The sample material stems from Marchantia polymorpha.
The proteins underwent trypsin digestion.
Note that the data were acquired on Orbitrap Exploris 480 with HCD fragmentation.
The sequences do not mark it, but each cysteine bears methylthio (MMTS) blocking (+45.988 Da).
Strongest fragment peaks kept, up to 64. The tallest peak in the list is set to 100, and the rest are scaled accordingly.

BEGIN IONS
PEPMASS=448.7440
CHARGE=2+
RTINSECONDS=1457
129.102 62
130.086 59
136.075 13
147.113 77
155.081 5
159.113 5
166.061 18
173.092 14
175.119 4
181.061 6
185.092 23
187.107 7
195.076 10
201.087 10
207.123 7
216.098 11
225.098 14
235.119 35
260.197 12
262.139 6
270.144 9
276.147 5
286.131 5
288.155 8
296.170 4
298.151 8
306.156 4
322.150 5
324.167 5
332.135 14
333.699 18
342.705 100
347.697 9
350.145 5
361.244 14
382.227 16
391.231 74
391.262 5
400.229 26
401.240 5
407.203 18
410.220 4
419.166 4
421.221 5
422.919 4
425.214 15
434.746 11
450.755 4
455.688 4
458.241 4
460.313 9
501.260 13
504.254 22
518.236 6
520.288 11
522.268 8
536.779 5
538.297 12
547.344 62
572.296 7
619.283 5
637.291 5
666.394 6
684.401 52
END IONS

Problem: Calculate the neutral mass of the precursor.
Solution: 895.473 Da, where the mass equals 2 times (m/z − 1.00728).

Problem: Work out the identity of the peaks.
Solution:
y1 +K: 147.113
y2 +L: 260.197
y3 +T: 361.244
y4 +V: 460.313
y5 +S: 547.344
y6 +H: 684.401
y6++: 342.705
y7++ +P: 391.231
b3 +DPH: 350.145
b6 +SVT: 637.291
y1-H2O: 129.102
y1-NH3: 130.086
y6-H2O: 666.394
y6-H2O++: 333.699
y7-H2O++: 382.227
b2-H2O: 195.076
b3-H2O: 332.135
b4-H2O: 419.166
b5-H2O: 518.236
b6-H2O: 619.283
a2: 185.092
a3: 322.150
int. SV-CO: 159.113
int. SV: 187.107
int. PH-CO: 207.123
int. HS: 225.098
int. PH: 235.119
int. SVT-H2O: 270.144
int. SVT: 288.155
int. HSV-H2O: 306.156
int. HSV: 324.167
int. SVTL: 401.240
int. PHSV: 421.221
int. HSVT: 425.214
int. PHSVT: 522.268

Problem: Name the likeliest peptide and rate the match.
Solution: DPHSVTLK
How sure: 99%
Alternatives: nothing close

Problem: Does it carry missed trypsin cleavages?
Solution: It has none.